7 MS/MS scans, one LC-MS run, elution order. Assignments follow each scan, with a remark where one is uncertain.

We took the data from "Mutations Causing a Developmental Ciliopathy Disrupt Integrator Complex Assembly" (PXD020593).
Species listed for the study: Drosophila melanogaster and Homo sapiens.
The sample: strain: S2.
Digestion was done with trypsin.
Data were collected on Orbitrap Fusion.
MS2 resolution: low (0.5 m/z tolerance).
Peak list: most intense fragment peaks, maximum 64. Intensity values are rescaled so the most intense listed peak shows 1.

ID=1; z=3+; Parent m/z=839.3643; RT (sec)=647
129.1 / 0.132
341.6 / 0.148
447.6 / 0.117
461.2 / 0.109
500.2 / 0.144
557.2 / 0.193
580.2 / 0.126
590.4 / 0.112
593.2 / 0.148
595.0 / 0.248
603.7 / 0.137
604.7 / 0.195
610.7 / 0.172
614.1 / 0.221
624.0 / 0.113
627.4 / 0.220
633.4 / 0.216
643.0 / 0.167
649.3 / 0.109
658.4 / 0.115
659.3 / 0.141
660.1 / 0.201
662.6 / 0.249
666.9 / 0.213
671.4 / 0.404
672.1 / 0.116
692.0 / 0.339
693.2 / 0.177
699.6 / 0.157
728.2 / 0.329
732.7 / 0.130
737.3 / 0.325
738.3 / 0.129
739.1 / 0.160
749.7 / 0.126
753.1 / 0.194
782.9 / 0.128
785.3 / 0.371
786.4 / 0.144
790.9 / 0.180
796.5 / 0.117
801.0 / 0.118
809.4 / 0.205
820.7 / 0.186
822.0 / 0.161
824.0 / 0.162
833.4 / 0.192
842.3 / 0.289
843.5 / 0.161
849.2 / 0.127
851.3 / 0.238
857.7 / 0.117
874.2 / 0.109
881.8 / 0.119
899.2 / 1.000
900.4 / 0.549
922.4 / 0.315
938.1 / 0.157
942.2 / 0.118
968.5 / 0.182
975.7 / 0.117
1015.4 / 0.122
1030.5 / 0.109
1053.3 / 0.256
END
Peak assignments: [(500.2, "y6"), (557.2, "y7"), (671.4, "y9"), (728.2, "y10"), (785.3, "y11"), (842.3, "y12"), (899.2, "y13"), (1030.5, "y14"), (666.9, "y17++"), (737.3, "b9"), (851.3, "b11"), (922.4, "b12"), (809.4, "b18++"), (627.4, "b15-H2O++"), (614.1, "y8 or y16-H2O++"), (738.3, "b9 isotope"), (786.4, "y11 isotope"), (843.5, "y12 isotope")]
Proposed sequence: SGPRPGGGAGGAM[+15.9949]N[+0.9840]STNMGGGGGGGGGGGPR (prob. 45%) / SGPRPGGGAGGAM[+15.9949]NSTN[+0.9840]MGGGGGGGGGGGPR (prob. 30%) / SGPRPGGGAGGAMNSTN[+0.9840]M[+15.9949]GGGGGGGGGGGPR (prob. 10%) / something unlisted (prob. 15%)

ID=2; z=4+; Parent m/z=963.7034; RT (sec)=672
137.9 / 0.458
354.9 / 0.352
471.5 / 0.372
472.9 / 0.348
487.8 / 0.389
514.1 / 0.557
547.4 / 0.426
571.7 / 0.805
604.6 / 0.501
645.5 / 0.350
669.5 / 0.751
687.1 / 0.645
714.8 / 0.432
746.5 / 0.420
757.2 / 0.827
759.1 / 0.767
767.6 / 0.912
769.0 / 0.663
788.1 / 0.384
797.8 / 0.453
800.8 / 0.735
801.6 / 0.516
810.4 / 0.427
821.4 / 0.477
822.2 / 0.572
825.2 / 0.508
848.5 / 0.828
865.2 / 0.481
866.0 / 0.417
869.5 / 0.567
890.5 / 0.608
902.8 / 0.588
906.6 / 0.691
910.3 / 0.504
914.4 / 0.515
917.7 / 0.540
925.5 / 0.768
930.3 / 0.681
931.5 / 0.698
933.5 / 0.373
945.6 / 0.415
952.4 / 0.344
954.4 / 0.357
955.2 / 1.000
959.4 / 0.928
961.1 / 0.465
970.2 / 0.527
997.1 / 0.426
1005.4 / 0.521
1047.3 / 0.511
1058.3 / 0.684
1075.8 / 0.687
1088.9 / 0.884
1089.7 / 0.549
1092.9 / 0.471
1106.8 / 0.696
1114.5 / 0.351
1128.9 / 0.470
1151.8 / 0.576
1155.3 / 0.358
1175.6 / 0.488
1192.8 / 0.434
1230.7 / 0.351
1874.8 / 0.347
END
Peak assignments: no assignments
Proposed sequence: no confident match

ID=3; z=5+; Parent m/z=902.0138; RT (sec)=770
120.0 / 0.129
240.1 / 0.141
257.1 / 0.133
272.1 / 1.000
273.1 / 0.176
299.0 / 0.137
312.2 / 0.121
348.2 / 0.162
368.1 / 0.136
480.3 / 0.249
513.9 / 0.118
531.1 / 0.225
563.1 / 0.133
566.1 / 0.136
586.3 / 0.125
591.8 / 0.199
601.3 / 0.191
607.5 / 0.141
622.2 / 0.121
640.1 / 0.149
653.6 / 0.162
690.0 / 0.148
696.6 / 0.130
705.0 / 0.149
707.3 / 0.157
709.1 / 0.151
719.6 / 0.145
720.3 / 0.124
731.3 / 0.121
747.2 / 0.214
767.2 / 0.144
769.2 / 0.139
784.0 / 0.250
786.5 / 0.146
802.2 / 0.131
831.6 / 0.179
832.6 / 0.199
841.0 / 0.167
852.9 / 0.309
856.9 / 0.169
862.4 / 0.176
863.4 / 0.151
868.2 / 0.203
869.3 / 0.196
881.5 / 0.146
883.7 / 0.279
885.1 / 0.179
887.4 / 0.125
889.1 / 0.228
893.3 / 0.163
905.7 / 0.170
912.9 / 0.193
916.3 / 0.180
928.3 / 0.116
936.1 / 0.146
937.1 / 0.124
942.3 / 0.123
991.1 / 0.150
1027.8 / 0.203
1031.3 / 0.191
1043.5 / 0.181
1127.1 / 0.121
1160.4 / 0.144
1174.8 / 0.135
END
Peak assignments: no assignments
Proposed sequence: no peptide assigned

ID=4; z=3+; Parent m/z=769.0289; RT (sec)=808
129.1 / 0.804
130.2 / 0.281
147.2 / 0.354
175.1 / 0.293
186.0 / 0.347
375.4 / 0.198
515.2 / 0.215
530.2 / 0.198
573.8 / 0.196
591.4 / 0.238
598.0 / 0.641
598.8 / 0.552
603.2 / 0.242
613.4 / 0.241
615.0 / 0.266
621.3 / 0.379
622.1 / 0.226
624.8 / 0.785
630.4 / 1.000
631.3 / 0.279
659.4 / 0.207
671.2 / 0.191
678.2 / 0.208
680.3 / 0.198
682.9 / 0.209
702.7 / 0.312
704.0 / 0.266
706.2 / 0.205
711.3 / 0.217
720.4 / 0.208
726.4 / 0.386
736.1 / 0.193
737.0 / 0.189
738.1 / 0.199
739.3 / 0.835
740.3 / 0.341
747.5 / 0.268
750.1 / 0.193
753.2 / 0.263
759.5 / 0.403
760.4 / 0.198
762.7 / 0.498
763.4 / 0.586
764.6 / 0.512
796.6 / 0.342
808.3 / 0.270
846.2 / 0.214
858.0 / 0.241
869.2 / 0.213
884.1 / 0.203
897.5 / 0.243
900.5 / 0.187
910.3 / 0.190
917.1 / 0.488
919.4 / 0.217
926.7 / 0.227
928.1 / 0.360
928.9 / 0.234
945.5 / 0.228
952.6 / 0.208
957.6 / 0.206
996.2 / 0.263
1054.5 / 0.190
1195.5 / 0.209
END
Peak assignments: [(175.1, "y1"), (530.2, "y4"), (624.8, "y10++"), (739.3, "y13++"), (796.6, "y14++"), (928.1, "y16++"), (702.7, "y18+++"), (726.4, "y19+++"), (603.2, "b11++"), (952.6, "b17++"), (711.3, "y12++ or b19+++"), (763.4, "parent-H2O+++")]
Proposed sequence: KANHYVN[+0.9840]GGDFGNREDQINR (prob. 85%) / KAN[+0.9840]HYVNGGDFGNREDQINR (prob. 5%)

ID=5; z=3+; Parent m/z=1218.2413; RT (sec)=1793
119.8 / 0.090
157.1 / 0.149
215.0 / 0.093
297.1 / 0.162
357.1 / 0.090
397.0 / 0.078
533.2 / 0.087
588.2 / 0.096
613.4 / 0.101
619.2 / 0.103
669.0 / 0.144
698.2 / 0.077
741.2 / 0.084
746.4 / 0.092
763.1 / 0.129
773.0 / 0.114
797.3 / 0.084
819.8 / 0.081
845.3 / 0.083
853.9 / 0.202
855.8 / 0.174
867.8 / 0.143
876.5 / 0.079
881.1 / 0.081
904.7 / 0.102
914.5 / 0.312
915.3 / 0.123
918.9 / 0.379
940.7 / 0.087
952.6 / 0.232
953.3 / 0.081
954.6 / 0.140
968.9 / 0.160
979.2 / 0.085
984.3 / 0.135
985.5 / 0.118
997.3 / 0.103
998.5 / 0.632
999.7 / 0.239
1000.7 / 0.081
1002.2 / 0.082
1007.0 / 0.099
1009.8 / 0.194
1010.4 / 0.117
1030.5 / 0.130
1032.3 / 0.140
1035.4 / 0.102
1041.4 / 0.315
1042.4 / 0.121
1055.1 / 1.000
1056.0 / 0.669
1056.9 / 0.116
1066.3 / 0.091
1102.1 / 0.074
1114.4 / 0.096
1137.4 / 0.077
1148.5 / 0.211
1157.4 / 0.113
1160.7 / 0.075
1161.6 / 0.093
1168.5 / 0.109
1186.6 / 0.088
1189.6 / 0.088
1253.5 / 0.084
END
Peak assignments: no assignments
Proposed sequence: no reliable match

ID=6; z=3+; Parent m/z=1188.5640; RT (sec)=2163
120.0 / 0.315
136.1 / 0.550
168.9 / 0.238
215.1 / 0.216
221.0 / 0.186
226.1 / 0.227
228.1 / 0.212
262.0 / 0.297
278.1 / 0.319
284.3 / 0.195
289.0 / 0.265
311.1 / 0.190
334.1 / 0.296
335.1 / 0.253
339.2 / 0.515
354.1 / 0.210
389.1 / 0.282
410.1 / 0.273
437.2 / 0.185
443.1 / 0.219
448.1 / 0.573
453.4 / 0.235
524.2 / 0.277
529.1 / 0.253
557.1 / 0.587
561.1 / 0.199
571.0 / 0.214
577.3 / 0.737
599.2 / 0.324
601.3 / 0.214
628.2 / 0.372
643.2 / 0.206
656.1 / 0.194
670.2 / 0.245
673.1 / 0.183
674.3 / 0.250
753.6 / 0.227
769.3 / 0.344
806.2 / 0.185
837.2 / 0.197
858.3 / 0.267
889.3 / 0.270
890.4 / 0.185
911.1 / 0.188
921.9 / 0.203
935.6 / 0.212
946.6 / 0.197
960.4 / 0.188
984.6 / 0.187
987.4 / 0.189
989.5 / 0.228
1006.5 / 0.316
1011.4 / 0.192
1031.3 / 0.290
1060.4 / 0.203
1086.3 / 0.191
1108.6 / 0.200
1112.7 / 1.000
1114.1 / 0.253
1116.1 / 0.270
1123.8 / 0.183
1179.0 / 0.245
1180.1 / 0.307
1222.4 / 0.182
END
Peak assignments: [(577.3, "y4"), (1011.4, "y8"), (1108.6, "y9"), (334.1, "b3"), (448.1, "b4"), (599.2, "b6-NH3"), (670.2, "b7-NH3"), (987.4, "b10-NH3"), (806.2, "y6-NH3 or y13++"), (120.0, "immonium F"), (136.1, "immonium Y")]
Proposed sequence: IGYNPAAVAFVPISGWHGDNM[+15.9949]LEPSTN[+0.9840]MPWFK (prob. 25%) / something unlisted (prob. 75%)

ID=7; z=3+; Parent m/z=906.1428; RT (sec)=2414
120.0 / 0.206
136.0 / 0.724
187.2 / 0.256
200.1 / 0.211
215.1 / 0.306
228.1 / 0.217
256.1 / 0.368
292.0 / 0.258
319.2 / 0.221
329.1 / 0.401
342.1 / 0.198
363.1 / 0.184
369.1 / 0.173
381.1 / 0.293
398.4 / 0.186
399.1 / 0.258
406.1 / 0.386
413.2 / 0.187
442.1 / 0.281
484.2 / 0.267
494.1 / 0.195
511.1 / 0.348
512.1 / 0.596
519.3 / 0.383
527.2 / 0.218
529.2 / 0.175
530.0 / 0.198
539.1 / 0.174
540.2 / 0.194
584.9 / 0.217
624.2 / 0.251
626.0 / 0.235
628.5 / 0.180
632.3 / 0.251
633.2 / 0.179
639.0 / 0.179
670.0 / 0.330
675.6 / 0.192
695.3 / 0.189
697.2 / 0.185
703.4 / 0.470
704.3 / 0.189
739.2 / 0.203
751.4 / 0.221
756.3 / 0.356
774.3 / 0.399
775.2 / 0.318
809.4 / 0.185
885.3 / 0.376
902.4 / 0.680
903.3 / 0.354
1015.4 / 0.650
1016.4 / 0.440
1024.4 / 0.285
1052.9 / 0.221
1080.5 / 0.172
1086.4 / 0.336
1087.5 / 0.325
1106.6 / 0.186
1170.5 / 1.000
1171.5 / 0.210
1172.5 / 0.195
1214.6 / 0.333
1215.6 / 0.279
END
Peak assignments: [(319.2, "y3"), (406.1, "y4"), (519.3, "y5"), (632.3, "y6"), (703.4, "y7"), (902.4, "y9"), (1015.4, "y10"), (1086.4, "y11"), (1214.6, "y13"), (215.1, "b2"), (329.1, "b3"), (442.1, "b4"), (529.2, "b5"), (756.3, "b7"), (670.0, "b13++"), (751.4, "b14++"), (512.1, "b5-NH3"), (624.2, "b6-H2O"), (739.2, "b7-NH3"), (1080.5, "b10-NH3"), (187.2, "a2"), (774.3, "y8 or y16++"), (136.0, "immonium Y"), (704.3, "y7 isotope"), (903.3, "y9 isotope"), (1016.4, "y10 isotope"), (1215.6, "y13 isotope")]
Proposed sequence: TLNLSINPDEAVAYGAAIQAAILSGDK isolated at M+1 (prob. 80%) / TLNLSINPDEAVAYGAAIQ[+0.9840]AAILSGDK (prob. 5%) / something unlisted (prob. 15%)